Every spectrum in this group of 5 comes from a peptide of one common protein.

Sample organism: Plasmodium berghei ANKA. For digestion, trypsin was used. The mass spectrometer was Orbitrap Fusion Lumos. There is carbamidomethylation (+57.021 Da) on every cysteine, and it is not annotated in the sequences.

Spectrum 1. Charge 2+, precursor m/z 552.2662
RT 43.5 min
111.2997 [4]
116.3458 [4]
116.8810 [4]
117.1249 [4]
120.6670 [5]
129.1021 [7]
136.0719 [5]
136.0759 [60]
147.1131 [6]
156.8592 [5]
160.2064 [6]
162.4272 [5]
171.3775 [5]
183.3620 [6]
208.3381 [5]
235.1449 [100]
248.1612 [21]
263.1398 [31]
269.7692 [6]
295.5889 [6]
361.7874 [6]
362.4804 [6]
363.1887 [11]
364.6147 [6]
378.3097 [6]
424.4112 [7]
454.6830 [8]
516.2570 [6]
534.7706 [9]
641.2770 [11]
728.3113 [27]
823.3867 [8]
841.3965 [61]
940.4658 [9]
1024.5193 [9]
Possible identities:
- YVLSYDDTK (very high)
Matched peaks:
111.2997 [4] [n/a]
116.3458 [4] [n/a]
116.8810 [4] [n/a]
117.1249 [4] [n/a]
120.6670 [5] [n/a]
129.1021 [7] [y1-H2O]
136.0719 [5] [n/a]
136.0759 [60] [immonium Y]
147.1131 [6] [y1]
156.8592 [5] [n/a]
160.2064 [6] [n/a]
162.4272 [5] [n/a]
171.3775 [5] [n/a]
183.3620 [6] [n/a]
208.3381 [5] [n/a]
235.1449 [100] [a2]
248.1612 [21] [y2]
263.1398 [31] [b2]
269.7692 [6] [n/a]
295.5889 [6] [n/a]
361.7874 [6] [n/a]
362.4804 [6] [n/a]
363.1887 [11] [y3]
364.6147 [6] [n/a]
378.3097 [6] [n/a]
424.4112 [7] [n/a]
454.6830 [8] [n/a]
516.2570 [6] [n/a]
534.7706 [9] [n/a]
641.2770 [11] [y5]
728.3113 [27] [y6]
823.3867 [8] [y7-H2O]
841.3965 [61] [y7]
940.4658 [9] [y8]
1024.5193 [9] [n/a]

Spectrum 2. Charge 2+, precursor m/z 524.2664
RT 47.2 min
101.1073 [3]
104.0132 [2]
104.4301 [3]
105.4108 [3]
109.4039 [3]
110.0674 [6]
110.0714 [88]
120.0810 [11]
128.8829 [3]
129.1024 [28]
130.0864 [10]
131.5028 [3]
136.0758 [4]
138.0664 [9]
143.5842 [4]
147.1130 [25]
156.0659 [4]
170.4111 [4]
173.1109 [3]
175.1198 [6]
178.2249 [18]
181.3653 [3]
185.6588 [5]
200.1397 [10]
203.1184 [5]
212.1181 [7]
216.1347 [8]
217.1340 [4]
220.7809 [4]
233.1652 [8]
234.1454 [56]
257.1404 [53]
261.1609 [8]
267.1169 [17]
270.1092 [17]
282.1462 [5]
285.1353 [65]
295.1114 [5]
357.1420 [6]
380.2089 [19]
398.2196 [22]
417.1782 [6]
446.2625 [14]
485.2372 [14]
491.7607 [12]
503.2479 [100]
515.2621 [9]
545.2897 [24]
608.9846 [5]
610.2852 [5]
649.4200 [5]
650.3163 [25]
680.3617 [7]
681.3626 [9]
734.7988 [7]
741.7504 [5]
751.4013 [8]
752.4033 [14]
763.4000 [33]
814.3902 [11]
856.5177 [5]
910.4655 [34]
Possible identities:
- HFLFPGDSK (very high)
Matched peaks:
101.1073 [3] [immonium K]
104.0132 [2] [n/a]
104.4301 [3] [n/a]
105.4108 [3] [n/a]
109.4039 [3] [n/a]
110.0674 [6] [n/a]
110.0714 [88] [immonium H]
120.0810 [11] [immonium F]
128.8829 [3] [n/a]
129.1024 [28] [y1-H2O]
130.0864 [10] [y1-NH3]
131.5028 [3] [n/a]
136.0758 [4] [n/a]
138.0664 [9] [n/a]
143.5842 [4] [n/a]
147.1130 [25] [y1]
156.0659 [4] [n/a]
170.4111 [4] [n/a]
173.1109 [3] [n/a]
175.1198 [6] [n/a]
178.2249 [18] [n/a]
181.3653 [3] [n/a]
185.6588 [5] [n/a]
200.1397 [10] [n/a]
203.1184 [5] [n/a]
212.1181 [7] [n/a]
216.1347 [8] [y2-H2O]
217.1340 [4] [n/a]
220.7809 [4] [n/a]
233.1652 [8] [internal FL-CO]
234.1454 [56] [y2]
257.1404 [53] [a2]
261.1609 [8] [internal FL]
267.1169 [17] [n/a]
270.1092 [17] [internal PGD]
282.1462 [5] [n/a]
285.1353 [65] [b2]
295.1114 [5] [n/a]
357.1420 [6] [internal PGDS]
380.2089 [19] [b3-H2O]
398.2196 [22] [b3]
417.1782 [6] [internal FPGD]
446.2625 [14] [n/a]
485.2372 [14] [y5-H2O]
491.7607 [12] [n/a]
503.2479 [100] [y5]
515.2621 [9] [prec-H2O^2]
545.2897 [24] [b4]
608.9846 [5] [n/a]
610.2852 [5] [n/a]
649.4200 [5] [n/a]
650.3163 [25] [y6]
680.3617 [7] [n/a]
681.3626 [9] [n/a]
734.7988 [7] [n/a]
741.7504 [5] [n/a]
751.4013 [8] [n/a]
752.4033 [14] [n/a]
763.4000 [33] [y7]
814.3902 [11] [b7]
856.5177 [5] [n/a]
910.4655 [34] [y8]

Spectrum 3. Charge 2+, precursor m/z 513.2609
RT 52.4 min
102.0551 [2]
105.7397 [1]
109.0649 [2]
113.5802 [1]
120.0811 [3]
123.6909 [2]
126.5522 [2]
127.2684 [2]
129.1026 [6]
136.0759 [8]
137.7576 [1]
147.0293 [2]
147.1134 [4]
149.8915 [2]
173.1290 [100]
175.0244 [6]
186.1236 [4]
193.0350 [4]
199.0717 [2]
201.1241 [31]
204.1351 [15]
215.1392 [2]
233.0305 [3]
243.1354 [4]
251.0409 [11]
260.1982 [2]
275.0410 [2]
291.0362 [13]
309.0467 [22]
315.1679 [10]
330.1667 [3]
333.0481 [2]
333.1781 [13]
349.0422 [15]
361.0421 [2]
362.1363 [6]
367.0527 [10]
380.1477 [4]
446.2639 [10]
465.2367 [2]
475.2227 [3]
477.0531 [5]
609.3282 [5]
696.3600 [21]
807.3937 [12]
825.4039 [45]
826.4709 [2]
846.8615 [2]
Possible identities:
- SLESYLEGK (very high)
Matched peaks:
102.0551 [2] [immonium E]
105.7397 [1] [n/a]
109.0649 [2] [n/a]
113.5802 [1] [n/a]
120.0811 [3] [n/a]
123.6909 [2] [n/a]
126.5522 [2] [n/a]
127.2684 [2] [n/a]
129.1026 [6] [y1-H2O]
136.0759 [8] [immonium Y]
137.7576 [1] [n/a]
147.0293 [2] [n/a]
147.1134 [4] [y1]
149.8915 [2] [n/a]
173.1290 [100] [a2]
175.0244 [6] [n/a]
186.1236 [4] [y2-H2O]
193.0350 [4] [n/a]
199.0717 [2] [n/a]
201.1241 [31] [b2]
204.1351 [15] [y2]
215.1392 [2] [internal LE-CO]
233.0305 [3] [n/a]
243.1354 [4] [internal LE]
251.0409 [11] [n/a]
260.1982 [2] [n/a]
275.0410 [2] [n/a]
291.0362 [13] [n/a]
309.0467 [22] [n/a]
315.1679 [10] [y3-H2O]
330.1667 [3] [b3]
333.0481 [2] [n/a]
333.1781 [13] [y3]
349.0422 [15] [n/a]
361.0421 [2] [n/a]
362.1363 [6] [internal ESY-H2O]
367.0527 [10] [n/a]
380.1477 [4] [internal ESY]
446.2639 [10] [y4]
465.2367 [2] [n/a]
475.2227 [3] [n/a]
477.0531 [5] [n/a]
609.3282 [5] [y5]
696.3600 [21] [y6]
807.3937 [12] [y7-H2O]
825.4039 [45] [y7]
826.4709 [2] [n/a]
846.8615 [2] [n/a]

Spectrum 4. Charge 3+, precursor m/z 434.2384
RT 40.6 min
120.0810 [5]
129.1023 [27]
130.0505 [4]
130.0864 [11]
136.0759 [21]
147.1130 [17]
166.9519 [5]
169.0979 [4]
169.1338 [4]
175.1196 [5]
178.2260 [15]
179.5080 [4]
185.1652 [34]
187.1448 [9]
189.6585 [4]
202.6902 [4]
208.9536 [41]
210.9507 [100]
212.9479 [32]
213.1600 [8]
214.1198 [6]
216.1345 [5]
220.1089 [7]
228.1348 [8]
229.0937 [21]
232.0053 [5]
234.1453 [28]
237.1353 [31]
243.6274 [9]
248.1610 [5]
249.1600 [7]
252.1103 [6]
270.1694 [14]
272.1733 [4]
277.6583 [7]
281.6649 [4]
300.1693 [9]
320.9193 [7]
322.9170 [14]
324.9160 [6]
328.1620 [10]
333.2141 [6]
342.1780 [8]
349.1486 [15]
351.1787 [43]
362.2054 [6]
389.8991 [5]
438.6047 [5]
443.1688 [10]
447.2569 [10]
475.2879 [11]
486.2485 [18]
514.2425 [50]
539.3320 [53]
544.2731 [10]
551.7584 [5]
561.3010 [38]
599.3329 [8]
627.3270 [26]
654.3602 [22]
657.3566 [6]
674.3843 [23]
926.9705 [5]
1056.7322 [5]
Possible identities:
- VHNYLLNNVSK (very high)
Matched peaks:
120.0810 [5] [n/a]
129.1023 [27] [y1-H2O]
130.0505 [4] [n/a]
130.0864 [11] [y1-NH3]
136.0759 [21] [immonium Y]
147.1130 [17] [y1]
166.9519 [5] [n/a]
169.0979 [4] [n/a]
169.1338 [4] [n/a]
175.1196 [5] [n/a]
178.2260 [15] [n/a]
179.5080 [4] [n/a]
185.1652 [34] [n/a]
187.1448 [9] [n/a]
189.6585 [4] [n/a]
202.6902 [4] [n/a]
208.9536 [41] [n/a]
210.9507 [100] [n/a]
212.9479 [32] [n/a]
213.1600 [8] [n/a]
214.1198 [6] [n/a]
216.1345 [5] [y2-H2O]
220.1089 [7] [n/a]
228.1348 [8] [n/a]
229.0937 [21] [n/a]
232.0053 [5] [n/a]
234.1453 [28] [y2]
237.1353 [31] [b2]
243.6274 [9] [n/a]
248.1610 [5] [n/a]
249.1600 [7] [n/a]
252.1103 [6] [n/a]
270.1694 [14] [n/a]
272.1733 [4] [n/a]
277.6583 [7] [n/a]
281.6649 [4] [n/a]
300.1693 [9] [n/a]
320.9193 [7] [n/a]
322.9170 [14] [n/a]
324.9160 [6] [n/a]
328.1620 [10] [internal NNV]
333.2141 [6] [y3]
342.1780 [8] [internal LNN]
349.1486 [15] [n/a]
351.1787 [43] [b3]
362.2054 [6] [n/a]
389.8991 [5] [n/a]
438.6047 [5] [n/a]
443.1688 [10] [n/a]
447.2569 [10] [y4]
475.2879 [11] [n/a]
486.2485 [18] [a4]
514.2425 [50] [b4]
539.3320 [53] [n/a]
544.2731 [10] [y5-NH3]
551.7584 [5] [n/a]
561.3010 [38] [y5]
599.3329 [8] [a5]
627.3270 [26] [b5]
654.3602 [22] [n/a]
657.3566 [6] [y6-NH3]
674.3843 [23] [y6]
926.9705 [5] [n/a]
1056.7322 [5] [n/a]

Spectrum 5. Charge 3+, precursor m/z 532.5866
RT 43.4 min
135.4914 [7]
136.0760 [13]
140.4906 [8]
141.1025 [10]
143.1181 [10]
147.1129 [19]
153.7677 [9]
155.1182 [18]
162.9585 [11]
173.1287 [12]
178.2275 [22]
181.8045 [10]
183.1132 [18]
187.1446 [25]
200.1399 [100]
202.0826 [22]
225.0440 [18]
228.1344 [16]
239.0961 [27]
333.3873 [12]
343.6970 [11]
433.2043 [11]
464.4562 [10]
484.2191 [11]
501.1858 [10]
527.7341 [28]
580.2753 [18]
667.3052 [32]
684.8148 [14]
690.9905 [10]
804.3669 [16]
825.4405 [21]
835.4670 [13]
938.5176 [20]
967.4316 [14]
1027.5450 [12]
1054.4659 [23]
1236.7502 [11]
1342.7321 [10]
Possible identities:
- NINSLSYHSFGNDK (very high)
Matched peaks:
135.4914 [7] [n/a]
136.0760 [13] [immonium Y]
140.4906 [8] [n/a]
141.1025 [10] [n/a]
143.1181 [10] [n/a]
147.1129 [19] [y1]
153.7677 [9] [n/a]
155.1182 [18] [n/a]
162.9585 [11] [n/a]
173.1287 [12] [n/a]
178.2275 [22] [n/a]
181.8045 [10] [n/a]
183.1132 [18] [n/a]
187.1446 [25] [n/a]
200.1399 [100] [a2]
202.0826 [22] [internal NS]
225.0440 [18] [n/a]
228.1344 [16] [b2]
239.0961 [27] [n/a]
333.3873 [12] [n/a]
343.6970 [11] [n/a]
433.2043 [11] [y4]
464.4562 [10] [n/a]
484.2191 [11] [y8^2]
501.1858 [10] [n/a]
527.7341 [28] [y9^2]
580.2753 [18] [y5]
667.3052 [32] [y6]
684.8148 [14] [y12^2]
690.9905 [10] [n/a]
804.3669 [16] [y7]
825.4405 [21] [n/a]
835.4670 [13] [n/a]
938.5176 [20] [n/a]
967.4316 [14] [y8]
1027.5450 [12] [n/a]
1054.4659 [23] [y9]
1236.7502 [11] [n/a]
1342.7321 [10] [n/a]

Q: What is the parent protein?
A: Dynein heavy chain, putative (PBANKA_0416100, A0A509AED0).